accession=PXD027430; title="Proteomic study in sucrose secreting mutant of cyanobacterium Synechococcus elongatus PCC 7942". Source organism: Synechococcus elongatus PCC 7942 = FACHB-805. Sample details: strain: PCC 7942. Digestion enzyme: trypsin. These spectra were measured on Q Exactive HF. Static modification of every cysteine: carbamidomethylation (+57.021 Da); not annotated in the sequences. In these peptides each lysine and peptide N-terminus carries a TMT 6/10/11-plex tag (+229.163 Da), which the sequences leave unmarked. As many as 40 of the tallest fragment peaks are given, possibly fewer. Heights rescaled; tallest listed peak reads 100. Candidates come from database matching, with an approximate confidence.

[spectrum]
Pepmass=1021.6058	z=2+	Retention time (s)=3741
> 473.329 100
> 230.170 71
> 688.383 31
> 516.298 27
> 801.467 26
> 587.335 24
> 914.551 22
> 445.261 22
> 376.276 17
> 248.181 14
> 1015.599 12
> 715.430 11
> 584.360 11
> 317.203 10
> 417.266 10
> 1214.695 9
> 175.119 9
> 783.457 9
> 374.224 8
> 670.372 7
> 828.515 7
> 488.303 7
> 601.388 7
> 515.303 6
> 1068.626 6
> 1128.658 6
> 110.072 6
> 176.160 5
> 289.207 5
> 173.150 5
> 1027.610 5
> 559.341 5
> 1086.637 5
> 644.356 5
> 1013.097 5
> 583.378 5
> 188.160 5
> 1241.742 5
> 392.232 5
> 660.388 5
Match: SGAAATLLTAQLNQPK - almost certain
Modified residues: only the fixed ones
Elemental formula: C84[13C]8H158N22[15N]2O27
Intensity explained: 89%
Backbone bonds with an ion: 15 of 15
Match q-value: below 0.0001
Source protein: Bifunctional protein GlmU (glmU, Q31RJ9)
Location: 122-137
Protein's organism: Synechococcus elongatus
Neutral mass: 2041.197 Da
Assigned peaks:
| m/z | ion |
|---|---|
| 376.276 | y1 |
| 473.329 | y2 |
| 601.388 | y3 |
| 715.430 | y4 |
| 828.515 | y5 |
| 1027.610 | y7 |
| 1128.658 | y8 |
| 1241.742 | y9 |
| 317.203 | b1 |
| 374.224 | b2 |
| 445.261 | b3 |
| 516.298 | b4 |
| 587.335 | b5 |
| 688.383 | b6 |
| 801.467 | b7 |
| 914.551 | b8 |
| 1015.599 | b9 |
| 1086.637 | b10 |
| 1214.695 | b11 |
| 583.378 | y3-H2O |
| 584.360 | y3-NH3 |
| 670.372 | b6-H2O |
| 783.457 | b7-H2O |
| 1068.626 | b10-H2O |
| 289.207 | a1 |
| 417.266 | a3 |
| 488.303 | a4 |
| 559.341 | a5 |
| 660.388 | a6 |
| 1013.097 | p-NH3^2 |
| 230.170 | tag ion |